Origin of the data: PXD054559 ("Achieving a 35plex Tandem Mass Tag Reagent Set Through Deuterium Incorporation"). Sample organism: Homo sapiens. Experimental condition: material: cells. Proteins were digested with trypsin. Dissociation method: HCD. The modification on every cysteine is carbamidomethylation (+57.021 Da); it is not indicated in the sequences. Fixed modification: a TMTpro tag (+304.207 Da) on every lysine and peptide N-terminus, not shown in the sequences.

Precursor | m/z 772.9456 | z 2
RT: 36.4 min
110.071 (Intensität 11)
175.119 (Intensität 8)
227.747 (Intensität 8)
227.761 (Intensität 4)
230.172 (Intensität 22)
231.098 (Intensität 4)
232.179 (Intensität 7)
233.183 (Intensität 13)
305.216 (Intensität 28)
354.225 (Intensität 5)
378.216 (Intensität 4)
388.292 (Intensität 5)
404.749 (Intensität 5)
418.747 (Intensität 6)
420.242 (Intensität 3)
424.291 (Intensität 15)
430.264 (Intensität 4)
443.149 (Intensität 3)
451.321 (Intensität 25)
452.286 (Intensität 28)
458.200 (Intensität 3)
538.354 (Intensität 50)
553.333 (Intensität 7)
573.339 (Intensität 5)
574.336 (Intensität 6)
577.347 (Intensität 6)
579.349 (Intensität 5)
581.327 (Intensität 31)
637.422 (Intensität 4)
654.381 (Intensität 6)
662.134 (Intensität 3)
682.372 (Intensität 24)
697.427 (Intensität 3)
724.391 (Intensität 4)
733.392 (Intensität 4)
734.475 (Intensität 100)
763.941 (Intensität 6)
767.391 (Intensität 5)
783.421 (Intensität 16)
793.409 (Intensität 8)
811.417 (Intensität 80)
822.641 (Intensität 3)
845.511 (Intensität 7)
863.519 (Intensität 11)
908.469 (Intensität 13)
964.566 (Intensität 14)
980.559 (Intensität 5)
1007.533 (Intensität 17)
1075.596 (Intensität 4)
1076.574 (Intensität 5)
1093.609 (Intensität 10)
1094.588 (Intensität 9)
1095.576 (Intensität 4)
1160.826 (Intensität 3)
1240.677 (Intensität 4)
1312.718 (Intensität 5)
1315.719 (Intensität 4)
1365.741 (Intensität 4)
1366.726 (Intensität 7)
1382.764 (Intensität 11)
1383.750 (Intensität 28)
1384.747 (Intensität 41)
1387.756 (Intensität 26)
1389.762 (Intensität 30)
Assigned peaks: y1 +K = 451.321, y2 +S = 538.354, y3 +V = 637.422, y4 +P = 734.475, y5 +E = 863.519, y6 +T = 964.566, y7 +E = 1093.609, b1 +F = 452.286, b2 +E = 581.327, b3 +T = 682.372, b4 +E = 811.417, b5 +P = 908.469, b6 +V = 1007.533, y5-H2O = 845.511, y7-H2O = 1075.596, b4-H2O = 793.409, a1 = 424.291, a2 = 553.333, a3 = 654.381, a4 = 783.421, prec-H2O++ = 763.941, internal-ET = 231.098, whole tag = 305.216
Peptide call: FETEPVSK (99%)
Share of listed intensity explained: 60%; Bonds covered: 7 of 7; Protein's organism: Homo sapiens; Observed mass: 1543.877 Da; Order not shown by the fragments: none